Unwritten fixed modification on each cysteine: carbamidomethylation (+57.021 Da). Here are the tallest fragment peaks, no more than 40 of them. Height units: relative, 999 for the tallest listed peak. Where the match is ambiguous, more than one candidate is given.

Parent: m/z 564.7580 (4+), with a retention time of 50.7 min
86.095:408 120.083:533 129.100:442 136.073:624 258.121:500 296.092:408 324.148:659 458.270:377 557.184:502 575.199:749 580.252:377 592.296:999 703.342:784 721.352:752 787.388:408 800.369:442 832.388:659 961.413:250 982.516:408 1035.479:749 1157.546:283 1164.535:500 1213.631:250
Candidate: ENSEDIYAGIEWQEGSTEAK 90%
Intensity explained: 58% | Backbone bonds with an ion: 6 of 19 | Order taken from the database: E1-D5, I6-Y7, A8-I10, W12-Q13, G15-K20
Fragment assignments: {"y6": 592.296, "y13^2+": 703.342, "y7": 721.352, "b5": 575.199, "y9": 1035.479, "y15-H2O^2+": 832.388, "imm Y": 136.073, "b5-H2O": 557.184, "y10": 1164.535, "imm L/I": 86.095, "b9-H2O": 961.413}

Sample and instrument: The sample: organism: Helicobacter pylori. Protease: trypsin.